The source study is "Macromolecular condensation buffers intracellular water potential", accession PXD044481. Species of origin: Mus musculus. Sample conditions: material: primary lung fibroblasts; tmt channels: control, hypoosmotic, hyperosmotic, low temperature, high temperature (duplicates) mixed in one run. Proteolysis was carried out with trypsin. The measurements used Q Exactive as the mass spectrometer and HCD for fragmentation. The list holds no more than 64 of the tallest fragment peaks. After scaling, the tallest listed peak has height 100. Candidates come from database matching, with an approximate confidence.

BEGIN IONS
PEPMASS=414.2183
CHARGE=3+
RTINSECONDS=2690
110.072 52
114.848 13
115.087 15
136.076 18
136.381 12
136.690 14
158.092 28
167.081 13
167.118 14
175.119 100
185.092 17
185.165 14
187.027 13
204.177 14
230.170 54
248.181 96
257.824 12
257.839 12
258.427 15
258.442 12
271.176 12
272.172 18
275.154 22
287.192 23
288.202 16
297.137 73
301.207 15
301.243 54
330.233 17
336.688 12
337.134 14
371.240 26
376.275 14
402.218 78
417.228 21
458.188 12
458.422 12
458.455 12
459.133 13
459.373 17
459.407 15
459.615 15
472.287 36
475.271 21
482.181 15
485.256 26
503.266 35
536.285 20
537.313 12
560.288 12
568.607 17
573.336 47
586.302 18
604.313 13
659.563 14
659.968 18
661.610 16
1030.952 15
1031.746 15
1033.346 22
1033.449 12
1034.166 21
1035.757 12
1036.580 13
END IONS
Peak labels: 175.119 = y1, 288.202 = y2, 536.285 = y4, 287.192 = b1, 402.218 = b2, 503.266 = b3, 604.313 = b4, 158.092 = y1-NH3, 271.176 = y2-NH3, 371.240 = y3-CH4SO, 417.228 = y3-H2O, 472.287 = y4-CH4SO, 573.336 = y5-CH4SO, 485.256 = b3-H2O, 586.302 = b4-H2O, 475.271 = a3, 230.170 = cleaved tag
Top candidate: [TMT6plex]-GDTTTTM[Oxidation]LR 99%
Error: -0.1 ppm | Explained intensity: 39% | Backbone bonds with an ion: 7 of 8 | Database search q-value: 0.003 | Species: Mus musculus | Precursor neutral mass: 1239.633 Da